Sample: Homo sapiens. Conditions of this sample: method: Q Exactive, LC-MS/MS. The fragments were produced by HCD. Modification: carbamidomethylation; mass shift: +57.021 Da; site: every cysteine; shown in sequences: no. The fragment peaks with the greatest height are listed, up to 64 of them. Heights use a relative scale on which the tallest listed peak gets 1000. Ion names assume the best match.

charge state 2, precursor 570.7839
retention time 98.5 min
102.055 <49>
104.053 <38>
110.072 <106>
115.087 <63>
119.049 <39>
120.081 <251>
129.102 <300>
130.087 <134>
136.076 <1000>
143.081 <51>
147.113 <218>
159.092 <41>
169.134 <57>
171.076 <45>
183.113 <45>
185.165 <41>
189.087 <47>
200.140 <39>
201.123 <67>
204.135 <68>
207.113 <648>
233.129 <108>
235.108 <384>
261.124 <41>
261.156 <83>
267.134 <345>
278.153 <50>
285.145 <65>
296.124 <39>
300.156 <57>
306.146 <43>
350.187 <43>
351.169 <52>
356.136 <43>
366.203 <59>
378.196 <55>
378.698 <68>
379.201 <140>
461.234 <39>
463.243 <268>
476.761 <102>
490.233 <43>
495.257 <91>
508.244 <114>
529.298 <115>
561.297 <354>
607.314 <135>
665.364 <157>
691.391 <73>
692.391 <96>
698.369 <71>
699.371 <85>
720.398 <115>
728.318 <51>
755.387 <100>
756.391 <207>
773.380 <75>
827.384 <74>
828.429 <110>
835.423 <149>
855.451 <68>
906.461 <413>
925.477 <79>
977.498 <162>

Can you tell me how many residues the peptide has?
Its length is 10 residues.

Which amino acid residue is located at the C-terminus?
Residue: lysine (K).

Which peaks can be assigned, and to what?
147.113 → y1 +K
278.153 → y2 +M
379.201 → y3 +T
508.244 → y4 +E
607.314 → y5 +V
720.398 → y6 +L
835.423 → y7 +D
906.461 → y8 +A
977.498 → y9 +A
235.108 → b2 +YA
306.146 → b3 +A
129.102 → y1-H2O
130.087 → y1-NH3
261.124 → y2-NH3
490.233 → y4-H2O
207.113 → a2
115.087 → int(AA-CO)
143.081 → int(AA)
300.156 → int(ADL)
102.055 → imm(E)
104.053 → imm(M)
136.076 → imm(Y)

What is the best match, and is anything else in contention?
* YAADLVETMK (confidence 0.99)

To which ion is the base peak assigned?
For m/z 136.076, the assignment is imm(Y): the immonium ion of tyrosine.

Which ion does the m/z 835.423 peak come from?
m/z 835.423 corresponds to y7, i.e. the last 7 residues (DLVETMK), charge 1+.

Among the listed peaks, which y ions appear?
y1, y2, y3, y4, y5, y6, y7, y8 and y9.